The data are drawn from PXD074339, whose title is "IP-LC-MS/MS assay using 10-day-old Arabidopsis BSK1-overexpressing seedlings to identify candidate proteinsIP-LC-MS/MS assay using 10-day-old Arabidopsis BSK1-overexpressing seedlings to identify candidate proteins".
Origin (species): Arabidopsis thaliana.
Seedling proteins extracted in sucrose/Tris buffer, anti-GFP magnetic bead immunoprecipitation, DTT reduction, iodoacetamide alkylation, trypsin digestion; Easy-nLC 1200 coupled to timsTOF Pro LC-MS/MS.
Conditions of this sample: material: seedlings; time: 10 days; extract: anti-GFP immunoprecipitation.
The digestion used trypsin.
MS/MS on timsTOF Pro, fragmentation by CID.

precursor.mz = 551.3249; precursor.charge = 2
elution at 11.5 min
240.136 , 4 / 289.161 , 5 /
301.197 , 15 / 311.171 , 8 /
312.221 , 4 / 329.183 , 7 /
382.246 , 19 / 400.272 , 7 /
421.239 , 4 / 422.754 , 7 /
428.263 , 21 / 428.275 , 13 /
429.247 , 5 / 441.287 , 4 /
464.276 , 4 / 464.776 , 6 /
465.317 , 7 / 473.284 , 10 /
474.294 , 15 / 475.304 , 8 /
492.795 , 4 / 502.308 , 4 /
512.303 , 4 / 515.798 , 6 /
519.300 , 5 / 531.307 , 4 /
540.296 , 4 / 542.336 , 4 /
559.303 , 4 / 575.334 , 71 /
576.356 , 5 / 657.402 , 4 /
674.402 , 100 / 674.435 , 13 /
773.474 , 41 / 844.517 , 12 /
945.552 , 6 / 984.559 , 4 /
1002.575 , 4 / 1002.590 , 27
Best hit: VGTAVVTGKGGR
Conf.: 0.99
Alternatives: none close
Elemental formula: C46H84N16O15 | Precursor error: +4.6 ppm | Intensity explained: 59% | Bonds covered: 7 of 11 | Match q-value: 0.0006 | Measured neutral mass: 1100.635 Da | Residues the ladder does not order: T7-K9, G10-R12
Peak identities:
240.136 → b3-H2O
289.161 → y3
311.171 → b4-H2O
329.183 → b4
422.754 → y9^2
464.276 → y10-H2O^2
464.776 → y10-NH3^2
473.284 → y10^2
492.795 → y11-H2O^2
575.334 → y6
674.402 → y7
773.474 → y8
844.517 → y9
945.552 → y10
984.559 → y11-H2O
1002.575 → y11